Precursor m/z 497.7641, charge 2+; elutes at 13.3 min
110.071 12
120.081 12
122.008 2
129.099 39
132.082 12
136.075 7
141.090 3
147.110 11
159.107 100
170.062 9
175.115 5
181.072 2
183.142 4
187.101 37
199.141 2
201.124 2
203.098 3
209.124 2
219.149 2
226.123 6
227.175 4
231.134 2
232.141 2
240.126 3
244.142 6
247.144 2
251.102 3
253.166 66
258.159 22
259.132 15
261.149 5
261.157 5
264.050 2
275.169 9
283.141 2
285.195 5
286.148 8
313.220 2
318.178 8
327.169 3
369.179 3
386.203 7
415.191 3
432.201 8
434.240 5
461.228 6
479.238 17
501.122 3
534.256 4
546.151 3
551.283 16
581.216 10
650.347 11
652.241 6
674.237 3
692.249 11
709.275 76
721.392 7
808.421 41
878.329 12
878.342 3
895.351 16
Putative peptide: SVSAVFEQK (confidence 99%)
Mass error: +0.5 ppm
Backbone bonds with an ion: 5 of 8
Measured neutral mass: 993.514 Da
Residues the ladder does not order: S1-V2, F6-E7, Q8-K9
Fragment matches: 275.169 y2, 551.283 y4, 650.347 y5, 721.392 y6, 808.421 y7, 386.203 y3-H2O, 534.256 y4-NH3, 327.169 b4-H2O, 120.081 F immonium

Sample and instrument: The proteins were cleaved with trypsin.